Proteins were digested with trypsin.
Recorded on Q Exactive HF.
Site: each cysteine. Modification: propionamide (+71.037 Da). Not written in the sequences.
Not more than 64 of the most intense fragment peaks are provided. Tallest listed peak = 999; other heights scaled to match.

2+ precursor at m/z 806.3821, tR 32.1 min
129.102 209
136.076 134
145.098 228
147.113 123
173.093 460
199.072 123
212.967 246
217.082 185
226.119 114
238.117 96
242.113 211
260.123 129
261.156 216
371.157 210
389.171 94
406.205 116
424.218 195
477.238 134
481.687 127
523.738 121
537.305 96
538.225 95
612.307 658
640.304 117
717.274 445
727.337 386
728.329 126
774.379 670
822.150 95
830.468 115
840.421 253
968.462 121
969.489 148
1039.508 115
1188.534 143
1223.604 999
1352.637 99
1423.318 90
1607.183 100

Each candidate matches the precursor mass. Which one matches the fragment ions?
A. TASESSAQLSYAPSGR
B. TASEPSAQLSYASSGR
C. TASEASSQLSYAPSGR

B fits best. b and y ions matched: 6 for A, 13 for B and 6 for C.

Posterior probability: 0.99
Matched peaks: 136.076 is imm Y, 145.098 is a2+, 173.093 is b2+, 199.072 is int. SE-H2O, 217.082 is int. SE, 242.113 is b3-H2O+, 260.123 is b3+, 371.157 is b4-H2O+, 389.171 is b4+, 406.205 is y4+, 477.238 is y5+, 612.307 is y12++, 640.304 is y6+, 727.337 is y7+, 840.421 is y8+, 968.462 is y9+, 1039.508 is y10+, 1188.534 is b12-H2O+, 1223.604 is y12+, 1352.637 is y13+